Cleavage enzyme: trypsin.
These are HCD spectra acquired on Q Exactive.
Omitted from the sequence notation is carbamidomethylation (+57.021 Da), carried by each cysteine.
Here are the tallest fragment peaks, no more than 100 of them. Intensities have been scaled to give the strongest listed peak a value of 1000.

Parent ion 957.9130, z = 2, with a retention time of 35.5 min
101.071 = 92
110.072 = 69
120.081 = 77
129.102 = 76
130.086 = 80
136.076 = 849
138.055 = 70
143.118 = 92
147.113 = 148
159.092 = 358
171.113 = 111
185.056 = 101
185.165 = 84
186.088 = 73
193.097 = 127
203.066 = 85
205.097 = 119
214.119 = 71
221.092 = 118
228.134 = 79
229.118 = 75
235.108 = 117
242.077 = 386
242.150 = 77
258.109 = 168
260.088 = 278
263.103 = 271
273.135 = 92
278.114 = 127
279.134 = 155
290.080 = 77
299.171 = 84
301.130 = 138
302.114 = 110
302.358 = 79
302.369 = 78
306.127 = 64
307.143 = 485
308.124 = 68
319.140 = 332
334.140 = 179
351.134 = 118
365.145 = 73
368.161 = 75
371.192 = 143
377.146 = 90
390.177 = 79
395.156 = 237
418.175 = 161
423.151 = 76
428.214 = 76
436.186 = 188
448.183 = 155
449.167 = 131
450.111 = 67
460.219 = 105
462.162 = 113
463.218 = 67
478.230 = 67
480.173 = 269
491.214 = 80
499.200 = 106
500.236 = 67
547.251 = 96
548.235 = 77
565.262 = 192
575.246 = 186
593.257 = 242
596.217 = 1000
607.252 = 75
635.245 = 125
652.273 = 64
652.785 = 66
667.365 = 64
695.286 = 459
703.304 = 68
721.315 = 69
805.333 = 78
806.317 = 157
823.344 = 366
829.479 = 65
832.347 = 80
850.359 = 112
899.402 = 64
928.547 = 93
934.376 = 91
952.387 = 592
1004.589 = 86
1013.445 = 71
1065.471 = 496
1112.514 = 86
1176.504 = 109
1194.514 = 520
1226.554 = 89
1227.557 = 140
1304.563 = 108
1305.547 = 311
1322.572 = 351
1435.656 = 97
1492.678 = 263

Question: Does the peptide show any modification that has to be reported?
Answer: Nope.

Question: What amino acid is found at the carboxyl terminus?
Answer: K, that is, lysine.

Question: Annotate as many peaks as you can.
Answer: y1 +K = 147.113, y2 +C = 307.143, y3 +E = 436.186, y4 +C = 596.217, y5 +V = 695.286, y6 +Q = 823.344, y7 +E = 952.387, y8 +L = 1065.471, y9 +E = 1194.514, y10 +Q = 1322.572, y11 +L = 1435.656, y12 +G = 1492.678, b2 +DS = 203.066, b3 +G = 260.088, b4 +Y = 423.151, b5 +G = 480.173, b6 +L = 593.257, b7 +Q = 721.315, b8 +E = 850.359, y1-H2O = 129.102, y1-NH3 = 130.086, y3-H2O = 418.175, y6-H2O = 805.333, y6-NH3 = 806.317, y7-H2O = 934.376, y9-H2O = 1176.504, y10-H2O = 1304.563, y10-NH3 = 1305.547, y10-H2O++ = 652.785, b2-H2O = 185.056, b3-H2O = 242.077, b5-H2O = 462.162, b6-H2O = 575.246, b7-H2O = 703.304, b8-H2O = 832.347, a4 = 395.156, a6 = 565.262, int(GL-CO) = 143.118, int(GL) = 171.113, int(GY-CO) = 193.097, int(GY) = 221.092, int(QV) = 228.134, int(LQ) = 242.150, int(QE) = 258.109, int(GYG) = 278.114, int(CE) = 290.080, int(GLQ) = 299.171, int(SGY) = 308.124, int(SGYG) = 365.145, int(LQE) = 371.192, int(GLQE) = 428.214, int(CEC) = 450.111, int(QELE) = 500.236, Q immonium = 101.071, Y immonium = 136.076

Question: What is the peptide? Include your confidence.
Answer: DSGYGLQELEQVCECK
Posterior probability: 0.99

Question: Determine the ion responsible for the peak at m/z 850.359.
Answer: m/z: 850.359 | Ion: b8 | Description: the first 8 residues (DSGYGLQE), charge 1+

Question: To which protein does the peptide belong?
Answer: Protein IcmE (DotG) (NCTC12000_00585, A0A378K1N3), residues 173 to 188; the same sequence is also encoded elsewhere (other genes: 3).